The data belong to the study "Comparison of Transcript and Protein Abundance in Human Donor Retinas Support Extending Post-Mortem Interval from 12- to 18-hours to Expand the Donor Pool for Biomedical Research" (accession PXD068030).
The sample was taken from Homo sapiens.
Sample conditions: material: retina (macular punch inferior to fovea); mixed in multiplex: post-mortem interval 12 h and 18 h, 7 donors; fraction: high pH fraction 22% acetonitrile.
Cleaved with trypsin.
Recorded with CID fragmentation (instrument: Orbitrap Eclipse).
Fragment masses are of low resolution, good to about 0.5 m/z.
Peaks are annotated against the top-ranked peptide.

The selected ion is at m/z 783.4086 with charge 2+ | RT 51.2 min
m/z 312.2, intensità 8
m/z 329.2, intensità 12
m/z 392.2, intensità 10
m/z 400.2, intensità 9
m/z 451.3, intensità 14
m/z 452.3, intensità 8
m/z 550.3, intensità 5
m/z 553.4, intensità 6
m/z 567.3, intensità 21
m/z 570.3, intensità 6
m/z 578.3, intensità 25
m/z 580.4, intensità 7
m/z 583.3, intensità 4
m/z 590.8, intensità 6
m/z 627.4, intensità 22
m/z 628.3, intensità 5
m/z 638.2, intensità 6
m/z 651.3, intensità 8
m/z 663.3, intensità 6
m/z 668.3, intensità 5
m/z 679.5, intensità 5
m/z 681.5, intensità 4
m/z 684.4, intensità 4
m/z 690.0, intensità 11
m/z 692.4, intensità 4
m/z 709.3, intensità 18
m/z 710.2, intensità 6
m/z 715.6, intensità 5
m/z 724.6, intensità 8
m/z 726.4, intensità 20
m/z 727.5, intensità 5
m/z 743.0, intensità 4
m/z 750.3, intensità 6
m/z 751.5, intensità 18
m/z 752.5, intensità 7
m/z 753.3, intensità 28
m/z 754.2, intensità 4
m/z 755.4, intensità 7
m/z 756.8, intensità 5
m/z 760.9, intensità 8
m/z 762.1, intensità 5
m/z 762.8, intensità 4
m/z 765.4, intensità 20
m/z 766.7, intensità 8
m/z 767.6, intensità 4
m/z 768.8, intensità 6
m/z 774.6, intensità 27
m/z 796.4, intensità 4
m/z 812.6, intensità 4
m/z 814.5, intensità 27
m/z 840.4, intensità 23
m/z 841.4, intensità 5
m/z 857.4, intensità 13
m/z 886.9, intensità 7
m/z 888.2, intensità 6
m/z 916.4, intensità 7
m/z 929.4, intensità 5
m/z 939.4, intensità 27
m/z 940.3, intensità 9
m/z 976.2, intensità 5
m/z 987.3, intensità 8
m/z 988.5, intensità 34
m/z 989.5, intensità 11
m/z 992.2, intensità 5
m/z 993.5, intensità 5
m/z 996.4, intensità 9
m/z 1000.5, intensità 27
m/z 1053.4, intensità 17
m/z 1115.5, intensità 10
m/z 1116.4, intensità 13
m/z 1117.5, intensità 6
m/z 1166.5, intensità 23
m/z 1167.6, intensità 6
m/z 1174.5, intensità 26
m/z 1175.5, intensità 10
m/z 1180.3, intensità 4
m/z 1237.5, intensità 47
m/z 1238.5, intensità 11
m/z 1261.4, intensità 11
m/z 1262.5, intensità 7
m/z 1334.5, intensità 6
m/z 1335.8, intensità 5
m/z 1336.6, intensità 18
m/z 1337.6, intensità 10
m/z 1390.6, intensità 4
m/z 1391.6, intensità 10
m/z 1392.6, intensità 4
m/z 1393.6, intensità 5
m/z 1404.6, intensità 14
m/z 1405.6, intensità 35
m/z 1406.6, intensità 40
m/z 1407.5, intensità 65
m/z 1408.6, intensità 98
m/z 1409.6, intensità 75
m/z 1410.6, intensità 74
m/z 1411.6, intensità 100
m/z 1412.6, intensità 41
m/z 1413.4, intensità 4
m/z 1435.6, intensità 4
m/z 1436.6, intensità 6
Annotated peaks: y(3)-17 (312.2), y(3) (329.2), b(1) (392.2), y(4) (400.2), a(3) (550.3), y(6) (570.3), b(3) (578.3), y(7) (627.4), y(7) iso1 (628.3), b(4) (709.3), b(4) iso1 (710.2), y(8) (726.4), y(8) iso1 (727.5), precursor-18^2 (774.6), b(5) or y(9)-17 (840.4), y(9) (857.4), b(6) (939.4), b(6) iso1 (940.3), y(10) (988.5), y(10) iso1 (989.5), b(7) (996.4), b(8) (1053.4), b(9) (1166.5), b(9) iso1 (1167.6), y(12) (1174.5), y(12) iso1 (1175.5), b(10) (1237.5), b(10) iso1 (1238.5), b(11) (1334.5), b(12) (1391.6), b(12) iso1 (1392.6)
Peptide candidates:
* (+304.21)-SGEMMVGGLAPGR (0.99)
Modifications: a TMTpro tag on the N-terminus | Monoisotopic mass: 1564.8026 Da | Bond coverage: 11 of 12 | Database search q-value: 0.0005 | From protein: Glial fibrillary acidic protein (GFAP, P14136) | Taxon: Homo sapiens | Precursor neutral mass: 1564.803 Da